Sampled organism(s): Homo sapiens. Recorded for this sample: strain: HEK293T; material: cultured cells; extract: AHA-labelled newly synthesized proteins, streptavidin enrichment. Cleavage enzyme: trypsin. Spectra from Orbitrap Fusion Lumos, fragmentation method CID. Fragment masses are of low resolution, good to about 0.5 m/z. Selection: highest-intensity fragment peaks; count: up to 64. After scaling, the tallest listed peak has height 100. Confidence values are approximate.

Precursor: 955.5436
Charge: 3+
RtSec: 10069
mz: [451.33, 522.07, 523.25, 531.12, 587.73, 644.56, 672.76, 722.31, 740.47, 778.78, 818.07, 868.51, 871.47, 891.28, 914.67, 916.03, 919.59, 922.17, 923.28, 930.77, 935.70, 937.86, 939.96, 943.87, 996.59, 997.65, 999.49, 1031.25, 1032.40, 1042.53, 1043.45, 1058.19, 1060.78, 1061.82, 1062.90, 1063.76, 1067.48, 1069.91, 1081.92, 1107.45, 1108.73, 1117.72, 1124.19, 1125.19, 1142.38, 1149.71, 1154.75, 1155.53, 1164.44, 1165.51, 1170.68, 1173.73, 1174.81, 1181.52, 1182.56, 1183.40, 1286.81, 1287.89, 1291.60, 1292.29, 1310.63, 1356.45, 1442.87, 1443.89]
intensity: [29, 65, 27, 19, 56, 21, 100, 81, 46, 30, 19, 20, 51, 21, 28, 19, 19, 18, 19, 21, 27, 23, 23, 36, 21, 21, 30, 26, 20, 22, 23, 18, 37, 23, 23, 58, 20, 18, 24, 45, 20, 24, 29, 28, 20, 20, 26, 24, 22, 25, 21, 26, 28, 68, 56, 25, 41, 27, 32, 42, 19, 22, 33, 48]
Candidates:
#1 (tmtpro)-LTLDLTVLLGVLQGQQQSLQQGAH (strong)
Modifications: a TMTpro tag on the N-terminus
Formula: C120[13C]7H215N33[15N]2O39
Precursor error: -0.1 ppm
Matched intensity: 28%
Source protein: Myb-binding protein 1A (MYBBP1A, Q9BQG0)
Position in protein: 1101-1124
Taxon: Homo sapiens
Precursor neutral mass: 2863.609 Da
Peptide ends: one end was not made by the enzyme
Residues the ladder does not order: L1-V7, G10-V11, S18-Q21, G22-H24
Interpreted peaks:
* 740.47 = y7
* 778.78 = b12^2+
* 868.51 = y8
* 871.47 = b14^2+
* 996.59 = y9
* 999.49 = b16^2+
* 1042.53 = b7-H2O
* 1060.78 = b7
* 1061.82 = b7 iso1
* 1173.73 = b8 or y22^2+
* 1181.52 = y11
* 1182.56 = y11 iso1
* 1286.81 = b9
* 1287.89 = b9 iso1
* 1291.60 = b21^2+
* 1442.87 = b11